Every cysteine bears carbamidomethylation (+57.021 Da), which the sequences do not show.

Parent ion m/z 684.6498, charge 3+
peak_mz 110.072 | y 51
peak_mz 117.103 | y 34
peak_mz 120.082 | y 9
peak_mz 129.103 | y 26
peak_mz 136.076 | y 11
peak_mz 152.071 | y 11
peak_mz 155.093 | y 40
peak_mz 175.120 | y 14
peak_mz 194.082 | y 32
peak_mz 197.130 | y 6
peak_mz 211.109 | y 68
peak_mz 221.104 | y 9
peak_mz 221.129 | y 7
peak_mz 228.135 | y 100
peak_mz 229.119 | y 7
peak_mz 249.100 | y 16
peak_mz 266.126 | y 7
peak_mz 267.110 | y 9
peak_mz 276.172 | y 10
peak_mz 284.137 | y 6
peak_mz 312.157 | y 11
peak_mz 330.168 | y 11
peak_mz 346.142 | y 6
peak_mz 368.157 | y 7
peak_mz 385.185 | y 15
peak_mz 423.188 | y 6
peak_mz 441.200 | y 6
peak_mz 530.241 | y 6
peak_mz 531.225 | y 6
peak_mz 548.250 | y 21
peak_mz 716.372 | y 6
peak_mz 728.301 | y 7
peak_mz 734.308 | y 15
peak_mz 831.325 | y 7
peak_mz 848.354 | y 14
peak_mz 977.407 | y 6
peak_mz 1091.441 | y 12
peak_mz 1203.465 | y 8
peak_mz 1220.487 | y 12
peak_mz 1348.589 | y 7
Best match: VQIDTFKQNENGEYTEH (90%)
Chemical formula: C88H130N24O33
Monoisotopic mass: 2050.9232 Da
Precursor mass error: +2.1 ppm
Share of listed intensity explained: 50%
Bond coverage: 4 of 16
Protein match: Transcription factor CP2-like protein 1 (TFCP2L1, Q9NZI6)
Residues: 191-207
Organism: Homo sapiens
Measured neutral mass: 2050.928 Da
Residues whose order the peaks leave open: V1-Q2, I3-F6, Q8-N11, G12-H17
Ions assigned: 228.135 b2, 211.109 b2-NH3, 110.072 imm. H, 1220.487 y10, 330.168 internal-IDT, 312.157 internal-IDT-H2O, 136.076 imm. Y, 276.172 internal-FK, 120.082 imm. F, 267.110 y2-H2O, 1203.465 y10-NH3, 368.157 y6 2+, 229.119 internal-ID, 831.325 y7-H2O, 1348.589 y11, 531.225 y4-H2O

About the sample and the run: The sample under study is from Homo sapiens. Fragmentation mode: HCD.